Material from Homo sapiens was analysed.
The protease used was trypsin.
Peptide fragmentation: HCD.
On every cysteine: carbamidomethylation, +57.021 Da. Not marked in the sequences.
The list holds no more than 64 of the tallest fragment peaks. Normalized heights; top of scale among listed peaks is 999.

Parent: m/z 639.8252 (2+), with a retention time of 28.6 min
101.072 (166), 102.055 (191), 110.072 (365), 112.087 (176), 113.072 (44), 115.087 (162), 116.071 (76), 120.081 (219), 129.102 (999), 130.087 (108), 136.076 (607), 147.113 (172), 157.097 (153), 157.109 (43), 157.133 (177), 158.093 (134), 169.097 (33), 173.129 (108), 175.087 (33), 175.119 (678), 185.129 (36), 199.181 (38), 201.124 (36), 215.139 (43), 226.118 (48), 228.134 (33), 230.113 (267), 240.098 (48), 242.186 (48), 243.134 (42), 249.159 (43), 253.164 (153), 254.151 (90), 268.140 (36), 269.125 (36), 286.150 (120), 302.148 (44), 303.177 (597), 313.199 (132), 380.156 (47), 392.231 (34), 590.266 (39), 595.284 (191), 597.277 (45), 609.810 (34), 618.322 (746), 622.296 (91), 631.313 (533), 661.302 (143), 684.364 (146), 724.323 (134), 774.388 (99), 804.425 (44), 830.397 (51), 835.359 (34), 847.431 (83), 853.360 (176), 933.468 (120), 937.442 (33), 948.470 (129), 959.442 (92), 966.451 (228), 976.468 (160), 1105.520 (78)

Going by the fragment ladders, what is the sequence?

The precursor ion at m/z 639.8252 carries charge 2+, so its neutral mass is 1277.636 Da.

y ions: C-terminus first, starting mass water plus a proton (19.018):
y1 175.119: +156.101 = R
y2 303.177: +128.058 = Q
y4 595.284: +292.107 = a gap consistent with E + Y
y5 724.323: +129.039 = E
y6 853.360: +129.037 = E
y7 966.451: +113.091 = L/I
End of the y ladder to MH+: 312.19 = a gap consistent with R + R

We read the b series from the N-terminus, starting from a proton (1.007):
b? 157.097: +156.090 = a gap consistent with R, or G + V
b? 313.199: +156.102 = R
b? 684.364: +371.165 = a stretch of undetermined residues
b? 847.431: +163.067 = Y
b? 976.468: +129.037 = E
What is left from the last b ion to MH+ less water: 284.16 = a gap consistent with Q + R

Together the steps give {156.090}RLEEYEQR, with each open stretch written as its mass. I and L are not distinguished.

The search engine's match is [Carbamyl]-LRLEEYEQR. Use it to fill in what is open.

[Carbamyl]-L weighs 156.090, for the gap of 156.090.
Peptide mass: 1277.636 Da (calculated).

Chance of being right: 0.99
Fragment annotation:
  101.072 Q immonium
  102.055 E immonium
  112.087 R-NH3 immonium
  129.102 a1
  136.076 Y immonium
  157.097 b1
  157.109 y1-H2O
  158.093 y1-NH3
  175.119 y1
  215.139 int(LE-CO)
  243.134 int(LE)
  286.150 y2-NH3
  303.177 y2
  313.199 b2
  595.284 y4
  631.313 parent-NH3(2+)
  684.364 b5
  724.323 y5
  830.397 b6-NH3
  835.359 y6-H2O
  847.431 b6
  853.360 y6
  959.442 b7-NH3
  966.451 y7
  976.468 b7
  1105.520 y8-NH3